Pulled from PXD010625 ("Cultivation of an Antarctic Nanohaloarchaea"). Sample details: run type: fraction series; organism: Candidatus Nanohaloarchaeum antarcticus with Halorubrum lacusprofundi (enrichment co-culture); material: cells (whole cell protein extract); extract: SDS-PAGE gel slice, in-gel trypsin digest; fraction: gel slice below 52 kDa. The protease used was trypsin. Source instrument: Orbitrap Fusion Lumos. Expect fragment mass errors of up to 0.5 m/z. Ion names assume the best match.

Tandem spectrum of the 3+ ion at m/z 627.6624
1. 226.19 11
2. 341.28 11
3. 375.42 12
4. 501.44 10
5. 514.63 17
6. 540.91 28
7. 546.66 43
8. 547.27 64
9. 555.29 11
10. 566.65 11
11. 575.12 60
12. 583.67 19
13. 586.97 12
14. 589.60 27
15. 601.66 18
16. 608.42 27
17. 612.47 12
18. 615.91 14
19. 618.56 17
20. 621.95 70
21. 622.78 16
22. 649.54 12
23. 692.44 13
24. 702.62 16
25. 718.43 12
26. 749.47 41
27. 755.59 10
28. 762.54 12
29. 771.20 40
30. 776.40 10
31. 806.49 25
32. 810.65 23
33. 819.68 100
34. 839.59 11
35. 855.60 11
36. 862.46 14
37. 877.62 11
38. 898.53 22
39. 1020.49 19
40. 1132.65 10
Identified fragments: {"555.29": "y5", "692.44": "y6 +H", "749.47": "y7 +G", "375.42": "y7^2+", "862.46": "y8 +I", "1020.49": "y10 +GT", "819.68": "y15^2+", "546.66": "y15^3+", "589.60": "y16^3+ +K", "1132.65": "b10", "566.65": "b10^2+", "839.59": "b15^2+", "608.42": "y12-H2O^2+", "810.65": "y15-H2O^2+", "226.19": "b2-H2O", "501.44": "b9-H2O^2+", "341.28": "y3 or b3", "514.63": "y14^3+ or b14^3+", "771.20": "y14^2+ or b14^2+", "621.95": "precursor-H2O^3+"}
Best hit: DKPH(cam)INVGTIGHVDHGK 0.50
Measured neutral mass: 1879.965 Da